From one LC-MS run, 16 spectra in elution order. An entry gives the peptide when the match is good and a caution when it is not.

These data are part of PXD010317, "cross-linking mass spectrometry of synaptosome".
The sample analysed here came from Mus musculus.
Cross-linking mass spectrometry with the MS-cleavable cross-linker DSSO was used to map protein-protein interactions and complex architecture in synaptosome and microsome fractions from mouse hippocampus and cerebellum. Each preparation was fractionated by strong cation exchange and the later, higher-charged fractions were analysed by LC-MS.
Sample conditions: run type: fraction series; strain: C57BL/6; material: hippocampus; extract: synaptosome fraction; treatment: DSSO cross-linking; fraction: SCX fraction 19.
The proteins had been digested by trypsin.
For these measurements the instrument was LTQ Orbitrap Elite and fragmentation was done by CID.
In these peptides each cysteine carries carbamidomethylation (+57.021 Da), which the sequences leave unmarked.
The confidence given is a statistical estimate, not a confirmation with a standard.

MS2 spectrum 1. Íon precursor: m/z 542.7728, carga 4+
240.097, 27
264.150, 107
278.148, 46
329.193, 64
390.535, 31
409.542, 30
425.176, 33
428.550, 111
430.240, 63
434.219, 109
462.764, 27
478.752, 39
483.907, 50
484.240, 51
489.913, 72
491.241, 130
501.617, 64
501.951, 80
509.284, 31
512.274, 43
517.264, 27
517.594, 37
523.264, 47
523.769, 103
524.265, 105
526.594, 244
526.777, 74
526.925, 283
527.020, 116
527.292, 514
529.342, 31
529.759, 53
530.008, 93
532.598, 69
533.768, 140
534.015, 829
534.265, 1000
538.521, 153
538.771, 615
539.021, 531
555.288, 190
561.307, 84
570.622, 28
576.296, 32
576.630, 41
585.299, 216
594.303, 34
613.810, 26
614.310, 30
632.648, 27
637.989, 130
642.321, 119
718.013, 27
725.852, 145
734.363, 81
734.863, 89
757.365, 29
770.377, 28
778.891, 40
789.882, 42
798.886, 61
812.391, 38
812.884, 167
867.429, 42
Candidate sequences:
* QQGQVAGARGPHGGPS[Formyl]QPTGPR (prob. 40%)
Matched peaks:
240.097 b2-NH3
264.150 y5 2+
329.193 y3
425.176 b4-NH3
430.240 y4
434.219 y8 2+
491.241 y10 2+
509.284 y5-H2O
517.264 b11-NH3 2+
523.264 b5-H2O
527.292 y5
538.521 p-NH3 4+
576.296 y18 3+
576.630 y18 3+ isotope
585.299 b12-H2O 2+
594.303 b12 2+
613.810 b13-H2O 2+
614.310 b13-H2O 2+ isotope
637.989 y20 3+
642.321 b14-H2O 2+
757.365 b16 2+
770.377 y7
778.891 y16 2+
812.391 b17-H2O 2+
812.884 b17-NH3 2+
867.429 y8

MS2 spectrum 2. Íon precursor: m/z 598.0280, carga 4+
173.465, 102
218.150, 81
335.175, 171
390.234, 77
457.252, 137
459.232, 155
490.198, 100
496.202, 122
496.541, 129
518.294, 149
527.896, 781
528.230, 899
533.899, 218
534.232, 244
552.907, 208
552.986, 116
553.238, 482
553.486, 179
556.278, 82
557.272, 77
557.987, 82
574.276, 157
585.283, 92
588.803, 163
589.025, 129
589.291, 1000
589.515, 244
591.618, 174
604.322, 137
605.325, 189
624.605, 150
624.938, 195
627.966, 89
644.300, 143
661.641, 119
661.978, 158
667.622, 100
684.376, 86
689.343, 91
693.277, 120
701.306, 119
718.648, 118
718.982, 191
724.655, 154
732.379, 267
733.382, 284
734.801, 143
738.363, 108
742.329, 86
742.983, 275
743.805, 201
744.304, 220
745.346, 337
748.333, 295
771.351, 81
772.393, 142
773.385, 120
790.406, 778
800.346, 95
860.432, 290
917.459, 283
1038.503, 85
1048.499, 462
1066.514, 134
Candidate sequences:
* MHSHPSASNN[Deamidated]SYATLGQSQTAAK (prob. 45%)
* MHSHPSASN[Deamidated]NSYATLGQSQTAAK (prob. 35%)
Matched peaks (top candidate):
218.150 y2
390.234 y4
496.202 b14 3+
496.541 b14 3+ isotope
518.294 y5
533.899 b15 3+
534.232 b15 3+ isotope
552.907 b16 3+
605.325 y6
624.605 b18 3+
624.938 b18 3+ isotope
693.277 b13 2+
724.655 b21 3+
733.382 y7
734.801 b14-H2O 2+
743.805 b14 2+
744.304 b14 2+ isotope
772.393 y8-H2O
773.385 y8-NH3
790.406 y8
800.346 b15 2+

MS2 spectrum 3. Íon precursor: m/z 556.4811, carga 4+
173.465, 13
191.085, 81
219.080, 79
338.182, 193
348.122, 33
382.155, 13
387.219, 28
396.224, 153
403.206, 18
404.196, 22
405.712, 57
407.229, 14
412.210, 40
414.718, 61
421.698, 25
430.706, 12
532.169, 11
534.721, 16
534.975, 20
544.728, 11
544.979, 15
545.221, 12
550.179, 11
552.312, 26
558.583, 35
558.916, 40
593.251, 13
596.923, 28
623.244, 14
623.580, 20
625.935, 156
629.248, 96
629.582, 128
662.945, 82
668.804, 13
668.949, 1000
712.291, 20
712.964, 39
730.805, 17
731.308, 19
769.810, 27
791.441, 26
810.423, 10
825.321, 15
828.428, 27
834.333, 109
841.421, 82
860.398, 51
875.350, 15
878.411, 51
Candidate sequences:
* SMESN[Deamidated]GRPSTHYYGDSDYR (prob. 90%)
Matched peaks:
191.085 a2
219.080 b2
338.182 y2
348.122 b3
382.155 b7 2+
532.169 b5-H2O
534.721 y18 4+
534.975 y18 4+ isotope
550.179 b5
558.583 y14 3+
558.916 y14 3+ isotope
593.251 b11 2+
596.923 y15 3+
625.935 y16 3+
629.248 b17 3+
629.582 b17 3+ isotope
668.949 y17 3+
712.291 y6
730.805 y12 2+
731.308 y12 2+ isotope
875.350 y7

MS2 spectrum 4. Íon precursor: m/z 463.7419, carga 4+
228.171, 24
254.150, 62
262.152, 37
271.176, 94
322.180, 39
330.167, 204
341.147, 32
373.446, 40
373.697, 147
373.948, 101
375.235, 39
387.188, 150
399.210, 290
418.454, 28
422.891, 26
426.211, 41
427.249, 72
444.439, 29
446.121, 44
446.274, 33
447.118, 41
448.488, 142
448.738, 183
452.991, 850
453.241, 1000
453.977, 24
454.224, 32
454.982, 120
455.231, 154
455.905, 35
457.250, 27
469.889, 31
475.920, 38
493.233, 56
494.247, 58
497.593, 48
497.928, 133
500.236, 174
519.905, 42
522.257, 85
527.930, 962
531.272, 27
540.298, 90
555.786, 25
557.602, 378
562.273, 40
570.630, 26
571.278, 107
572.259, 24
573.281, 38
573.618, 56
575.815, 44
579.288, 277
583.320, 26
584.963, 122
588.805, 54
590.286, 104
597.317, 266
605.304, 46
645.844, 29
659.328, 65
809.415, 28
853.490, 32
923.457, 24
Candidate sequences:
* [Carbamyl]-VKTDRPLPENPYHSR (prob. 55%)
* VK[Carbamyl]TDRPLPENPYHSR (prob. 5%)
Matched peaks (top candidate):
254.150 b2-NH3
262.152 y2
271.176 b2
322.180 b5 2+
330.167 y5 2+
341.147 int(PEN)
387.188 y6 2+
399.210 y3
427.249 b7 2+
455.905 y11 3+
494.247 y12 3+
500.236 y8 2+
527.930 y13 3+
540.298 b9 2+
562.273 y4
570.630 y14 3+
588.805 b10-NH3 2+
597.317 b10 2+
605.304 y10 2+
645.844 b11 2+
659.328 y5
853.490 b7

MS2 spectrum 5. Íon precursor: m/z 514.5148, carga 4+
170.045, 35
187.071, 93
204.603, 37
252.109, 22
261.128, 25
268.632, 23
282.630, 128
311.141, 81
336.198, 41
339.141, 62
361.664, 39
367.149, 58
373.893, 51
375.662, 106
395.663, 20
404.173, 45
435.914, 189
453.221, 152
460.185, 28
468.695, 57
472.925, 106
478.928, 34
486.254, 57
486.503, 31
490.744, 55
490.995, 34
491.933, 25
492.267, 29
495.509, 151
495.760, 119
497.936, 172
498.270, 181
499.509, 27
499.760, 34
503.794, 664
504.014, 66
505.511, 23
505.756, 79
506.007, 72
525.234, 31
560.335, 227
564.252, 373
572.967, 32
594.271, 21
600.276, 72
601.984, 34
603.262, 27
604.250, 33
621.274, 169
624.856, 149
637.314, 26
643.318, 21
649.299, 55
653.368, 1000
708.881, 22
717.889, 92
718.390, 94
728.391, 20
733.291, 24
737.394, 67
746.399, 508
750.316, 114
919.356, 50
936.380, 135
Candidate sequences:
* [Carbamyl]-AHSPQGEGEIPLHRGEAVK (prob. 35%)
Matched peaks:
187.071 int(GE)
252.109 b2
282.630 b5 2+
311.141 b6 2+
336.198 y9 3+
339.141 b3
367.149 b7-NH3 2+
373.893 y10 3+
375.662 b7 2+
395.663 b8-NH3 2+
404.173 b8 2+
435.914 y12 3+
460.185 b9-NH3 2+
468.695 b9 2+
478.928 y13 3+
486.254 y5-NH3
497.936 y14 3+
498.270 y14 3+ isotope
503.794 y9 2+
525.234 b10 2+
560.335 y10 2+
564.252 b5
572.967 y16 3+
601.984 y17 3+
603.262 b6-H2O
604.250 b6-NH3
621.274 b6
624.856 y11 2+
653.368 y12 2+
708.881 y13-H2O 2+
717.889 y13 2+
718.390 y13 2+ isotope
733.291 b7-NH3
737.394 y14-H2O 2+
746.399 y14 2+
750.316 b7
919.356 b9-NH3
936.380 b9

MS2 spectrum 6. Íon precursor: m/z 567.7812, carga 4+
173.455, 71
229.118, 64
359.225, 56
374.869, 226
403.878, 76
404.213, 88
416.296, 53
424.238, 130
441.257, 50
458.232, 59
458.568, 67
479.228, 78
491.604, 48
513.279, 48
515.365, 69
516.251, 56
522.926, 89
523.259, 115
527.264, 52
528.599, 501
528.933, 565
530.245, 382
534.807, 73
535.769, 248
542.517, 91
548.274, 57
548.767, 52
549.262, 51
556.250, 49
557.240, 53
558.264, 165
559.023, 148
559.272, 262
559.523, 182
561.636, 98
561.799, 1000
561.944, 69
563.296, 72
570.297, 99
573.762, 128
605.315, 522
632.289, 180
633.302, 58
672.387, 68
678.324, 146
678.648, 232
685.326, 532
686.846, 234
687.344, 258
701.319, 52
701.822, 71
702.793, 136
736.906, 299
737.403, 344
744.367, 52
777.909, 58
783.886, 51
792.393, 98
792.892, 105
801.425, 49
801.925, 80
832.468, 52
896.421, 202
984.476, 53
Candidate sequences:
* [Carbamyl]-RLQEDPNYSPQRFPNAHR (prob. 25%)
Matched peaks:
374.869 y9 3+
403.878 y10 3+
404.213 y10 3+ isotope
441.257 b3
458.232 y11 3+
458.568 y11 3+ isotope
528.599 y13 3+
528.933 y13 3+ isotope
530.245 b8 2+
561.799 y9 2+
570.297 b4
573.762 b9 2+
605.315 y10 2+
685.326 b5
686.846 y11 2+
687.344 y11 2+ isotope
783.886 y13-NH3 2+
792.393 y13 2+
792.892 y13 2+ isotope
896.421 b7

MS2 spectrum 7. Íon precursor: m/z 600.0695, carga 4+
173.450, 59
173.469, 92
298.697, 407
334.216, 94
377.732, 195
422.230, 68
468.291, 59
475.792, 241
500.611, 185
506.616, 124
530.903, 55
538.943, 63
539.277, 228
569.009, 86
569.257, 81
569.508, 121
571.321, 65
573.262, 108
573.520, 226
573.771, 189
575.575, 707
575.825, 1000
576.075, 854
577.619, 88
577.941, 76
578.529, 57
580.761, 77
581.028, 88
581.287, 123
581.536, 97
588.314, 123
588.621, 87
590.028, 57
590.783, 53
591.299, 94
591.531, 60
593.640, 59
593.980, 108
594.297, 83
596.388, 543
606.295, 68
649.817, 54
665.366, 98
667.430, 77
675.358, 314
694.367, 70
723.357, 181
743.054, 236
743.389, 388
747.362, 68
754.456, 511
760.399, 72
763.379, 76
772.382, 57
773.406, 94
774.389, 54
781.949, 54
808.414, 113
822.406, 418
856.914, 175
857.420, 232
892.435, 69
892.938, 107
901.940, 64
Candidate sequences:
* GLFSRGPQPRPSS[Phospho]PVSAPVRPK (prob. 35%)
* GLFS[Phospho]RGPQPRPSSPVSAPVRPK (prob. 30%)
* GLFSRGPQPRPS[Phospho]SPVSAPVRPK (prob. 15%)
Matched peaks (top candidate):
298.697 y5 2+
334.216 y6 2+
377.732 y7 2+
422.230 b8 2+
475.792 y9 2+
575.575 p-H3PO4 4+
575.825 p-H3PO4 4+ isotope
576.075 p-H3PO4 4+ 2nd isotope
577.619 b16 3+
593.980 y16 3+
594.297 y11-NH3 2+
596.388 y5
667.430 y6
675.358 b13-H3PO4 2+
743.054 y20 3+
743.389 y20 3+ isotope
754.456 y7
822.406 b15 2+
856.914 b16-H2O 2+
857.420 b16-H2O 2+ isotope
892.435 b17-H2O 2+
892.938 b17-H2O 2+ isotope

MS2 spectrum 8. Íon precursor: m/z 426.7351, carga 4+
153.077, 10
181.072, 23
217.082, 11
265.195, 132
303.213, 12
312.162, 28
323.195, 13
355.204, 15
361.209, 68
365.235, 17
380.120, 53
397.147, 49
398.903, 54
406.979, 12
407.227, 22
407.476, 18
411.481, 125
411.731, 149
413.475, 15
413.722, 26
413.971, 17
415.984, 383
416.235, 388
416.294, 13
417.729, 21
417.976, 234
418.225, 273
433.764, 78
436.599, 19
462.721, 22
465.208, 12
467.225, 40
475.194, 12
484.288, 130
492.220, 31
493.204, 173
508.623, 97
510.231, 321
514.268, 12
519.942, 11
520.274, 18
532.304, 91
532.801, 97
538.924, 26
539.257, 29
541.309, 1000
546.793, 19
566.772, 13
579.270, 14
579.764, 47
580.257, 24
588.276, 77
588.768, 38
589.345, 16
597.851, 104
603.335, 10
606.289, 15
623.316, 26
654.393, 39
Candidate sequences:
* [Carbamyl]-HSELINTHAELLRK (prob. 85%)
Matched peaks:
153.077 a1
181.072 b1
217.082 int(SE)
265.195 y4 2+
303.213 y2
312.162 b5 2+
323.195 y8 3+
361.209 y9 3+
365.235 y6 2+
397.147 b3
398.903 y10 3+
416.294 y3
433.764 y7 2+
436.599 y11 3+
484.288 y8 2+
492.220 b4-H2O
508.623 y13 3+
510.231 b4
519.942 b13 3+
520.274 b13 3+ isotope
532.304 y9-H2O 2+
532.801 y9-NH3 2+
541.309 y9 2+
579.270 b10-H2O 2+
579.764 b10-NH3 2+
588.276 b10 2+
597.851 y10 2+
623.316 b5
654.393 y11 2+

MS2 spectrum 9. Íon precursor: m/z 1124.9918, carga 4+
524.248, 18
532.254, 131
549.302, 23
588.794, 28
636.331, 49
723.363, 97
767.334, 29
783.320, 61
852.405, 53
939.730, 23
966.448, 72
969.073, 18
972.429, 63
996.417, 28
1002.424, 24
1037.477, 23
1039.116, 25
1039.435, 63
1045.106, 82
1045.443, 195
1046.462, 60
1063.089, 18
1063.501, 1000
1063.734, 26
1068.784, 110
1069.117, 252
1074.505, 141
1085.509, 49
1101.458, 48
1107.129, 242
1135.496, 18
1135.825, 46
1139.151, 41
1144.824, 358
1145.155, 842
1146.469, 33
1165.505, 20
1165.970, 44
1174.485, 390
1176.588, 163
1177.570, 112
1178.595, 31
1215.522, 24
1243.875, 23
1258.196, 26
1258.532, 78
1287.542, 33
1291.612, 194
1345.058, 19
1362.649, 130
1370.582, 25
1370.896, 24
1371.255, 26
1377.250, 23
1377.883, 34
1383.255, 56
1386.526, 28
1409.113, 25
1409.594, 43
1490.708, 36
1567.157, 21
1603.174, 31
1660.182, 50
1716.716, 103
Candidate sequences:
* DSLAHQDTCENDREEREFDPSGVESTQADLPNESSSLSSR as its M+2 isotope (prob. 90%)
Matched peaks:
524.248 b5
532.254 y10 2+
549.302 y5
588.794 y11 2+
636.331 y6
723.363 y7
767.334 b7
783.320 b19 3+
852.405 y8
939.730 b24 3+
966.448 y9
1002.424 b26 3+
1045.106 b27 3+
1045.443 b27 3+ isotope
1046.462 y10-NH3
1063.501 y10
1068.784 b28 3+
1069.117 b28 3+ isotope
1074.505 y21 2+
1107.129 b29 3+
1144.824 b30 3+
1145.155 b30 3+ isotope
1165.970 b19-NH3 2+
1174.485 b19 2+
1176.588 y11
1258.196 b33 3+
1258.532 b33 3+ isotope
1291.612 y12
1362.649 y13
1386.526 b12
1490.708 y14
1567.157 b27 2+
1660.182 b29 2+
1716.716 b30 2+

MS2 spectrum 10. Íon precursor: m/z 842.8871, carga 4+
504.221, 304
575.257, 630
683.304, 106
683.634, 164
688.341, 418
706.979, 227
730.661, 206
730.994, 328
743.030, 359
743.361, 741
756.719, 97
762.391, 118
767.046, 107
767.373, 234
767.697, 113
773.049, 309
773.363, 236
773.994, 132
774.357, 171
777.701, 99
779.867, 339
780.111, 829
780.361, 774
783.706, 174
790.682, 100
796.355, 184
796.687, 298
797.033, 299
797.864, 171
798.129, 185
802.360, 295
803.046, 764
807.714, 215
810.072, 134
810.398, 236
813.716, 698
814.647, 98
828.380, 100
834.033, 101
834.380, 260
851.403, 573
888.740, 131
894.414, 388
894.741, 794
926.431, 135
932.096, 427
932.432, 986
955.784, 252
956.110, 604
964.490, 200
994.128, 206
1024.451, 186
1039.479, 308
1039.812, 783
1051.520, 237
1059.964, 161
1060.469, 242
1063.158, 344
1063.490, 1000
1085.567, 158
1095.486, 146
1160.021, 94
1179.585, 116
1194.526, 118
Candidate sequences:
* RAEM[Oxidation]N[Ammonia-loss]GLAAQGRYEGSGDGGAAAQSLYIANHAY (prob. 30%)
Matched peaks:
504.221 b4
575.257 y5
683.304 b21 3+
683.634 b21 3+ isotope
688.341 y6
706.979 b22 3+
730.661 b23 3+
730.994 b23 3+ isotope
802.360 b15 2+
834.380 y7-NH3
851.403 y7
894.414 b27 3+
894.741 b27 3+ isotope
932.096 b28 3+
932.432 b28 3+ isotope
955.784 b29 3+
956.110 b29 3+ isotope
964.490 y8
1024.451 b21 2+
1039.479 b31 3+
1039.812 b31 3+ isotope
1051.520 y9
1059.964 b22 2+
1060.469 b22 2+ isotope
1063.158 b32 3+
1063.490 b32 3+ isotope
1095.486 b23 2+
1179.585 y10
1194.526 b25-NH3 2+

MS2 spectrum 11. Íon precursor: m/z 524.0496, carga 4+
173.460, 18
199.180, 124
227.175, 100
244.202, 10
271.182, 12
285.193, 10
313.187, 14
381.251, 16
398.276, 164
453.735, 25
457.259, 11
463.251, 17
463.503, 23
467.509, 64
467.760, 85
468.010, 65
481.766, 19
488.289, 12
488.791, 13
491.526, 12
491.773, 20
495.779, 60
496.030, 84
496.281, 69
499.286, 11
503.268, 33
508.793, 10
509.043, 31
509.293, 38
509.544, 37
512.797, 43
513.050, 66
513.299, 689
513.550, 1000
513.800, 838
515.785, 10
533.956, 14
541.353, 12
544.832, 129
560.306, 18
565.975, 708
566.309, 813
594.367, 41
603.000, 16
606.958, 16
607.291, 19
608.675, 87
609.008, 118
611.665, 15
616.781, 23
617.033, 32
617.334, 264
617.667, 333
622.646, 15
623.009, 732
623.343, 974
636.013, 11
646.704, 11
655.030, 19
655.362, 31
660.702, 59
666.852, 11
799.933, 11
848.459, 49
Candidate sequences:
* IIK[Carbamyl]PCNHVLSLSFPIRR (prob. 65%)
* [Carbamyl]-IIKPCNHVLSLSFPIRR (prob. 25%)
Matched peaks (top candidate):
199.180 a2
227.175 b2
271.182 y4 2+
381.251 b3-NH3
398.276 b3
453.735 b7 2+
467.509 y15 4+
467.760 y15 4+ isotope
468.010 y15 4+ 2nd isotope
488.289 y8 2+
488.791 y8 2+ isotope
495.779 y16 4+
496.030 y16 4+ isotope
496.281 y16 4+ 2nd isotope
503.268 b8 2+
541.353 y4
544.832 y9 2+
565.975 y14 3+
566.309 y14 3+ isotope
594.367 y10 2+
623.009 y15 3+
623.343 y15 3+ isotope
655.362 b5
660.702 y16 3+
799.933 y13 2+
848.459 y14 2+

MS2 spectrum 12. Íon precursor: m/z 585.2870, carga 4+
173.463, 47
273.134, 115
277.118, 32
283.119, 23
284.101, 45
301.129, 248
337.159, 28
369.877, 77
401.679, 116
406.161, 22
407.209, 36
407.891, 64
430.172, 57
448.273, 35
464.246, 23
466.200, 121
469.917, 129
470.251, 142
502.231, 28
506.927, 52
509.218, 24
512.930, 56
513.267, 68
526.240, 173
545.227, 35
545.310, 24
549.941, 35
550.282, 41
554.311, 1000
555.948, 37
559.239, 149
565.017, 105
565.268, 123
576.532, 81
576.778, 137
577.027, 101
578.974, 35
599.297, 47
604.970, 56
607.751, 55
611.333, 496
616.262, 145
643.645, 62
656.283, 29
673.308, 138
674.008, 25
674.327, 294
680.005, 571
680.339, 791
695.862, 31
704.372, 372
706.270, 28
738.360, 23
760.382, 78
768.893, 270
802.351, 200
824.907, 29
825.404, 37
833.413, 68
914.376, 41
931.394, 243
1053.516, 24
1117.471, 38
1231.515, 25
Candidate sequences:
* NWPQFEEWNPDLPHTTAKK (prob. 90%)
Matched peaks:
273.134 a2
277.118 int(FE)
283.119 b2-H2O
284.101 b2-NH3
301.129 b2
369.877 y10 3+
406.161 int(FEE)
407.891 y11 3+
430.172 int(EWN)
448.273 y8 2+
469.917 y12 3+
470.251 y12 3+ isotope
502.231 int(PQFE)
509.218 b4-NH3
512.930 y13 3+
513.267 y13 3+ isotope
526.240 b4
545.310 y10-H2O 2+
554.311 y10 2+
555.948 y14 3+
604.970 y15 3+
611.333 y11 2+
656.283 b5-NH3
673.308 b5
680.005 y17 3+
680.339 y17 3+ isotope
695.862 y12-NH3 2+
704.372 y12 2+
760.382 y13-NH3 2+
768.893 y13 2+
802.351 b6
824.907 y14-NH3 2+
825.404 y14-NH3 2+ isotope
833.413 y14 2+
931.394 b7
1117.471 b8
1231.515 b9

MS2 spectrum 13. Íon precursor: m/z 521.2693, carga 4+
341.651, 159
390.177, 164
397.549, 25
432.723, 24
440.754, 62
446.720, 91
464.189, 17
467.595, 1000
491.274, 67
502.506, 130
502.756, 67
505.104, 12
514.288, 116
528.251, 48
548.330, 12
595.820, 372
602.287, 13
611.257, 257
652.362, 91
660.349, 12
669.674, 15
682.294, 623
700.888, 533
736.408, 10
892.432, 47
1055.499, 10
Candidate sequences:
* [Carbamyl]-DHPAFAPLYFPTELHRK (prob. 25%)
Matched peaks:
341.651 b6 2+
390.177 b7 2+
397.549 y9 3+
440.754 y7 2+
446.720 b8 2+
464.189 b4
467.595 y11 3+
491.274 y12 3+
514.288 y8 2+
528.251 b9 2+
595.820 y9 2+
611.257 b5
652.362 y10 2+
682.294 b6
700.888 y11 2+
736.408 y12 2+
892.432 b8
1055.499 b9

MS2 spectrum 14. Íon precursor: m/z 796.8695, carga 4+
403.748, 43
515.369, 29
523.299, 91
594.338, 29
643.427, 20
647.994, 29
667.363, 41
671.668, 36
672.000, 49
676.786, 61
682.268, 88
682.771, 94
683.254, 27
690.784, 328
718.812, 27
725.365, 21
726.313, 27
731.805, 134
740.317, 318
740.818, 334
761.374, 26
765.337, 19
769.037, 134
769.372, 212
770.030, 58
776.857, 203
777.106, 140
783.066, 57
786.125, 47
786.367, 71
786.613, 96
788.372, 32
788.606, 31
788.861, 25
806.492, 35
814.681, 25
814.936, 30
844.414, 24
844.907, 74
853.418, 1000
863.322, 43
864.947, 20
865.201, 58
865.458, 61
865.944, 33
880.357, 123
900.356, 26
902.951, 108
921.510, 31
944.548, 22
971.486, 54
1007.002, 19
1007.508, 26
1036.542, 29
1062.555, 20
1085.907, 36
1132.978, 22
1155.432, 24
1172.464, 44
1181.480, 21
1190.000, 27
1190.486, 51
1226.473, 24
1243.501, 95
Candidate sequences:
* [Carbamyl]-SREYWDYEAHVPSWGNQDDYQLVRK (prob. 60%)
Matched peaks:
403.748 y6 2+
515.369 y4
643.427 y5
647.994 y16 3+
671.668 y17 3+
672.000 y17 3+ isotope
682.268 b10-NH3 2+
682.771 b10-NH3 2+ isotope
690.784 b10 2+
731.805 b11-NH3 2+
740.317 b11 2+
740.818 b11 2+ isotope
761.374 y12 2+
765.337 b5
769.037 y19 3+
769.372 y19 3+ isotope
806.492 y6
844.414 y14-H2O 2+
844.907 y14-NH3 2+
853.418 y14 2+
880.357 b6
902.951 y15 2+
921.510 y7
971.486 y16 2+
1007.002 y17 2+
1007.508 y17 2+ isotope
1036.542 y8
1155.432 b8-NH3
1172.464 b8
1181.480 b19-NH3 2+
1226.473 b9-NH3
1243.501 b9

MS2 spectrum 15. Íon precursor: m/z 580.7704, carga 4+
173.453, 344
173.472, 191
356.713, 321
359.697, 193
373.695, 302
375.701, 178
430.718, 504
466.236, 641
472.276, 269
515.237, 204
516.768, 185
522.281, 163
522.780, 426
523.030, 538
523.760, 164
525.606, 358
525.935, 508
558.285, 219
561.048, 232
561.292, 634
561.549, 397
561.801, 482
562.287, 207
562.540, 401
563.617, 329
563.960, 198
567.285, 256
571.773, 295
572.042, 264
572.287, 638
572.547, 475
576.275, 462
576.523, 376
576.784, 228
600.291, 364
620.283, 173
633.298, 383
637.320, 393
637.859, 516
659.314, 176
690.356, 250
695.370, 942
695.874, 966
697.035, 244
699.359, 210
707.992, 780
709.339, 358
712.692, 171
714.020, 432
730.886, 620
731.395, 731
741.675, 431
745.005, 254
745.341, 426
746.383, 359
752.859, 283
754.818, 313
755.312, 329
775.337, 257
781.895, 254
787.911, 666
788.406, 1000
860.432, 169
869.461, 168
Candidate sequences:
* PTFCDHCGSLLYGLVHQGMK (prob. 80%)
Matched peaks:
516.768 y9 2+
567.285 y15 3+
576.275 p-H2O 4+
576.523 p-H2O 4+ isotope
600.291 y5
699.359 y6
707.992 y18 3+
741.675 y19 3+
754.818 b13 2+
781.895 y14 2+
869.461 y8

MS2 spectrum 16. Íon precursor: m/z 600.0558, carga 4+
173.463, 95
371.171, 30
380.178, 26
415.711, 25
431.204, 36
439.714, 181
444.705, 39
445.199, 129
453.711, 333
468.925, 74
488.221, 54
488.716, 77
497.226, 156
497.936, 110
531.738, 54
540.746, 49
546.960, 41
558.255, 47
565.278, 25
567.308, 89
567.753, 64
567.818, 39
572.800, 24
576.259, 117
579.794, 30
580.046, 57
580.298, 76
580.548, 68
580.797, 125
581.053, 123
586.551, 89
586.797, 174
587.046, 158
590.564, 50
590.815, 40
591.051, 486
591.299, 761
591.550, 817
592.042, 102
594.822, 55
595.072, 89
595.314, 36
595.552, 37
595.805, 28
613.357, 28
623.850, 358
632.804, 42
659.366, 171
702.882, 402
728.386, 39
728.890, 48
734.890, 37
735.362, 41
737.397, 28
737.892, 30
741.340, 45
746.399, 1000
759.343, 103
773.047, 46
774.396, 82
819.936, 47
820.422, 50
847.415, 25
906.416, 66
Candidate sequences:
* ERLMNDFSSALN[Deamidated]NFQVVQRK (prob. 40%)
* ERLMNDFSSALNN[Deamidated]FQVVQRK (prob. 30%)
* ERLMNDFSSALNNFQVVQ[Deamidated]RK (prob. 10%)
* ERLMNDFSSALNNFQ[Deamidated]VVQRK (prob. 10%)
Matched peaks (top candidate):
371.171 b6-H2O 2+
380.178 b6 2+
444.705 b7-H2O 2+
445.199 b7-NH3 2+
453.711 b7 2+
468.925 y12 3+
488.221 b8-H2O 2+
488.716 b8-NH3 2+
497.226 b8 2+
497.936 y13 3+
531.738 b9-H2O 2+
540.746 b9 2+
546.960 y14 3+
567.308 y9 2+
567.753 b10-NH3 2+
576.259 b10 2+
595.552 p-H2O 4+
595.805 p-NH3 4+
623.850 y10 2+
632.804 b11 2+
659.366 y11 2+
702.882 y12 2+
737.397 y13-H2O 2+
737.892 y13-NH3 2+
741.340 b6-H2O
746.399 y13 2+
759.343 b6
819.936 y14 2+
906.416 b7